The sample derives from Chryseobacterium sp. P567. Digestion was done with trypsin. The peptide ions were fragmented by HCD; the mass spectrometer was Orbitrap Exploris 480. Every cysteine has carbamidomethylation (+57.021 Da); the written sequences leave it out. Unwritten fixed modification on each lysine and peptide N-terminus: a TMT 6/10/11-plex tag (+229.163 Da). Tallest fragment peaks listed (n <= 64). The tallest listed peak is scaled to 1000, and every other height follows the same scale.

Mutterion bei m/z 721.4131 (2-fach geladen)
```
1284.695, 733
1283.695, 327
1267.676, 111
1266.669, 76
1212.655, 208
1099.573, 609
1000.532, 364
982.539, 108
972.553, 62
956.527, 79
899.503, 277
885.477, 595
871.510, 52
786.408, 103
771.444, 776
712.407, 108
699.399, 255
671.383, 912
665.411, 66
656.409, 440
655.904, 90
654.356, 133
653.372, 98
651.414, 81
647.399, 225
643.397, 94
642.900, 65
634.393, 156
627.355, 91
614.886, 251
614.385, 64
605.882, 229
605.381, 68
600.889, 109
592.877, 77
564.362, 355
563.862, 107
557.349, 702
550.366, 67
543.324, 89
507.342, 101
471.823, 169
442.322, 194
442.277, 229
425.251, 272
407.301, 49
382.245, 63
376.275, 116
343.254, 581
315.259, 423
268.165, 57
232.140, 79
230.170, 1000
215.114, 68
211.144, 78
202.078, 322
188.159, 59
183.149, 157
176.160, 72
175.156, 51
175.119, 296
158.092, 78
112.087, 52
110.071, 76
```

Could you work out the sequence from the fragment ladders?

The uncharged mass of the precursor at m/z 721.4131 (2+) is 1440.812 Da.

y series | from C-terminus | start H2O + H+ (19.018):
y1 175.119: +156.101 = R
y2 232.140: +57.021 = G
y4 442.277: +210.137 = a gap, perhaps L/I + P
y5 543.324: +101.047 = T
y6 671.383: +128.059 = Q
y7 786.408: +115.025 = D
y8 885.477: +99.069 = V
y10 1099.573: +214.096 = a gap, perhaps D + V
Remaining mass between the last y ion and MH+: 342.25 = L/I with the terminal +229.16

b ladder, read from the N-terminal end, beginning with a proton (1.007):
b1 343.254: +342.247 = L/I with the terminal +229.16
b2 442.322: +99.068 = V
b3 557.349: +115.027 = D
b5 771.444: +214.095 = a gap, perhaps D + V
b6 899.503: +128.059 = Q

Sequence with mass gaps: LVDVDQT[210.137 Da]GR. L is written for L/I.

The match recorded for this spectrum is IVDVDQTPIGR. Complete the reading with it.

210.137: PI, 210.137 by calculation
The whole peptide comes to 1440.814 Da, against 1440.812 measured.

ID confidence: secure
Ion assignments: 112.09 (Imm-R-NH3), 158.09 (y1-NH3), 175.12 (y1), 183.15 (int. PI-CO), 211.14 (int. PI), 215.11 (y2-NH3), 230.17 (intact tag), 232.14 (y2), 268.17 (int. PIG), 315.26 (a1), 343.25 (b1), 425.25 (y4-NH3), 442.28 (y4), 442.32 (b2), 543.32 (y5), 557.35 (b3), 653.37 (y6-H2O), 654.36 (y6-NH3), 671.38 (y6), 712.41 (p-H2O^2), 771.44 (b5), 786.41 (y7), 871.51 (a6), 885.48 (y8), 899.50 (b6), 982.54 (b7-H2O), 1099.57 (y10)